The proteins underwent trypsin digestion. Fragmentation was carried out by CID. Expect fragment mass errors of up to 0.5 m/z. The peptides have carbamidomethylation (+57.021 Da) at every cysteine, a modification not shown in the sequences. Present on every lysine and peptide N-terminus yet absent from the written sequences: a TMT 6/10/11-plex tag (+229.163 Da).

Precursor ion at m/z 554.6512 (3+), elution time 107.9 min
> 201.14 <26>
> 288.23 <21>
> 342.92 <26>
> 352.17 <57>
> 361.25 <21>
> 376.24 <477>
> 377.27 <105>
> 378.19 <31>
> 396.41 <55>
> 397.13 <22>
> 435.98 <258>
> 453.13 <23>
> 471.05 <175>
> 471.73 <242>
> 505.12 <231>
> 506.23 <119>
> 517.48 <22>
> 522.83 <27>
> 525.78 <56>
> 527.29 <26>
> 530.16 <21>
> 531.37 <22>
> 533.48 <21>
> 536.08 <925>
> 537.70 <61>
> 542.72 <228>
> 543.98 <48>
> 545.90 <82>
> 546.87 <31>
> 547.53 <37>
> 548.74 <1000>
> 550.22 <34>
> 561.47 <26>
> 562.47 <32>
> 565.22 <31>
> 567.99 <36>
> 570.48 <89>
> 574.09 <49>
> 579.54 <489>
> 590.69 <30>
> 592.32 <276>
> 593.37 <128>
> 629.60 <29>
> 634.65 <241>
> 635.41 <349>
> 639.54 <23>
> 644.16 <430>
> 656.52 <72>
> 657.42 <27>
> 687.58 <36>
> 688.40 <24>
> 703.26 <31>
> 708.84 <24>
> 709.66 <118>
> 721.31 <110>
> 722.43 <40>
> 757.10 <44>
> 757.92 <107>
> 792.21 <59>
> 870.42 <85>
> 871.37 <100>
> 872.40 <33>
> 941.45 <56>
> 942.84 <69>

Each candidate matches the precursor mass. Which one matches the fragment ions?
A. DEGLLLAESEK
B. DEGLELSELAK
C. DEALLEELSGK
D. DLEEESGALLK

(A)
How many b and y ions match? 13 for A, 3 for B, 1 for C and 1 for D.

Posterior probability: 99%
What each peak is: 376.24 [y1], 505.12 [y2], 592.32 [y3], 721.31 [y4], 870.42 [b6], 435.98 [b6(2+)], 941.45 [b7], 471.73 [b7(2+)], 536.08 [b8(2+)], 579.54 [b9(2+)], 703.26 [y4-H2O], 570.48 [b9-H2O(2+)], 644.16 [b10(2+) or b4], 548.74 [precursor-H2O(3+)], 377.27 [y1 13C], 593.37 [y3 13C], 722.43 [y4 13C]